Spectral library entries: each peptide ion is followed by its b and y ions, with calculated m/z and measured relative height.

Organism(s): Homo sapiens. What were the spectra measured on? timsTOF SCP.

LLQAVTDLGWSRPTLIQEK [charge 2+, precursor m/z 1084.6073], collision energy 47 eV
355.23	52.2% (b3)
404.21	87.8% (y3)
426.27	67.8% (b4)
517.30	37.8% (y4)
525.34	57.8% (b5)
626.39	100.0% (b6)
828.48	22.2% (y7)
854.50	57.8% (b8)
911.52	28.9% (b9)
1071.62	11.1% (y9)
1097.60	10.0% (b10)
1184.63	62.2% (b11)

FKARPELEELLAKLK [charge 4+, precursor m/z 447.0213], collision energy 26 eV
260.20	29.4% (y2)
276.17	29.4% (b2)
286.71	44.4% (y5 2+)
365.21	40.0% (b6 2+)
388.29	57.5% (y3)
421.75	50.6% (b7 2+)
459.33	100.0% (y4)
486.27	34.4% (b8 2+)
503.31	25.0% (b4)
572.41	73.1% (y5)
593.36	52.5% (y10 2+)
600.36	48.1% (b5)
685.50	18.1% (y6)
729.40	26.9% (b6)
943.58	15.0% (y8)
971.53	28.8% (b8)

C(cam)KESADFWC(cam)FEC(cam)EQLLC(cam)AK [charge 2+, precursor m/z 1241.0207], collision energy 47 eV
289.13	60.7% (b2)
418.18	45.6% (b3)
491.26	58.3% (y4)
576.24	50.6% (b5)
604.35	13.9% (y5)
691.27	26.6% (b6)
838.34	100.0% (b7)

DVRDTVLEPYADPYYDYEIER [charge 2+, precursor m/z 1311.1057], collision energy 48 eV
371.20	47.1% (b3)
486.23	78.4% (b4)
709.35	100.0% (y5)
799.43	37.3% (b7)
1374.65	90.2% (b12)

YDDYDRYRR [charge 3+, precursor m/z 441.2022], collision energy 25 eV
279.10	100.0% (b2)
325.70	89.6% (y4 2+)
394.12	87.4% (b3)
464.74	73.6% (y6 2+)
494.28	68.9% (y3)
522.25	86.2% (y7 2+)
574.24	63.2% (b8 2+)
579.77	66.7% (y8 2+)

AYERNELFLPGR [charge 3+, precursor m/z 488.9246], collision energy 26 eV
232.14	3.4% (y2)
317.65	40.4% (b5 2+)
329.19	100.0% (y3)
351.72	28.9% (y6 2+)
382.17	26.1% (b6 2+)
416.24	3.1% (y7 2+)
442.28	92.9% (y4)
520.25	9.3% (b4)
551.31	33.9% (y9 2+)
589.35	69.2% (y5)
615.83	36.6% (y10 2+)
634.29	18.3% (b5)
697.36	14.3% (y11 2+)
702.43	16.8% (y6)
763.34	68.3% (b6)
876.42	23.6% (b7)
945.52	2.8% (y8)
1023.49	33.9% (b8)

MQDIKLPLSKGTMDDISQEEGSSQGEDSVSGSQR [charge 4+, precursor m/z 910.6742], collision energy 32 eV
260.11	50.0% (b2)
303.18	37.1% (y2)
317.17	40.1% (y6 2+)
375.13	27.7% (b3)
390.21	21.8% (y3)
418.20	53.0% (y8 2+)
447.23	49.0% (y4)
482.72	26.2% (y9 2+)
488.22	9.9% (b4)
511.23	41.6% (y10 2+)
534.26	100.0% (y5)
575.26	51.5% (y11 2+)
577.83	30.7% (b10 2+)
616.31	40.1% (b5)
618.78	38.6% (y12 2+)
633.33	66.8% (y6)
656.87	27.2% (b12 2+)
662.29	24.3% (y13 2+)
720.36	34.2% (y7)
722.39	15.8% (b13 2+)
729.40	26.2% (b6)
755.32	27.2% (y15 2+)
819.85	20.8% (y16 2+)
826.45	28.2% (b7)
835.39	51.5% (y8)
837.42	33.7% (b15 2+)
893.96	25.2% (b16 2+)
937.47	21.8% (b17 2+)
964.43	24.3% (y9)
1001.50	22.3% (b18 2+)
1021.45	13.9% (y10)
1026.57	20.8% (b9)
1066.02	30.2% (b19 2+)
1130.55	22.3% (b20 2+)
1149.51	10.9% (y11)
1509.64	4.9% (y15)

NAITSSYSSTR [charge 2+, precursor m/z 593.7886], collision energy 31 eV
299.17	45.3% (b3)
363.20	20.1% (y3)
400.22	57.6% (b4)
450.23	57.6% (y4)
487.25	100.0% (b5)
574.28	31.7% (b6)
613.29	36.0% (y5)
700.33	49.6% (y6)
787.36	78.4% (y7)
888.41	73.4% (y8)
1001.49	51.8% (y9)

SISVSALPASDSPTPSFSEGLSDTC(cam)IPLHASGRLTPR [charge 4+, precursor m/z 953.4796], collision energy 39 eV
201.12	57.0% (b2)
272.17	52.3% (y2)
288.16	44.2% (b3)
387.22	37.2% (b4)
429.25	60.4% (y8 2+)
474.26	68.6% (b5)
545.29	93.0% (b6)
602.85	57.0% (y11 2+)
642.40	79.1% (y5)
658.38	61.6% (b7)
659.39	59.3% (y12 2+)
699.43	37.2% (y6)
739.41	100.0% (y13 2+)
789.93	72.1% (y14 2+)
847.44	45.3% (y15 2+)
857.50	23.3% (y8)
890.96	76.8% (y16 2+)
976.01	43.0% (y18 2+)
1115.56	60.4% (b12)
1313.66	27.9% (b14)

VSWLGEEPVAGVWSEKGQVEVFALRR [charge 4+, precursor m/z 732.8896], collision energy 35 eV
331.71	50.4% (y5 2+)
373.19	64.0% (b3)
444.30	76.8% (y3)
486.27	48.8% (b4)
515.34	44.8% (y4)
543.29	47.2% (b5)
559.33	34.4% (y9 2+)
587.84	76.8% (y10 2+)
651.89	100.0% (y11 2+)
662.41	44.8% (y5)
672.34	31.2% (b6)
716.41	55.2% (y12 2+)
759.92	60.0% (y13 2+)
761.48	42.4% (y6)
801.38	86.4% (b7)
852.96	40.0% (y14 2+)
877.94	60.8% (b16 2+)
890.52	18.4% (y7)
902.50	35.2% (y15 2+)
931.01	16.0% (y16 2+)
966.53	41.6% (y17 2+)
997.50	50.4% (b9)
1016.06	28.8% (y18 2+)
1064.59	16.8% (y19 2+)
1174.67	54.4% (y10)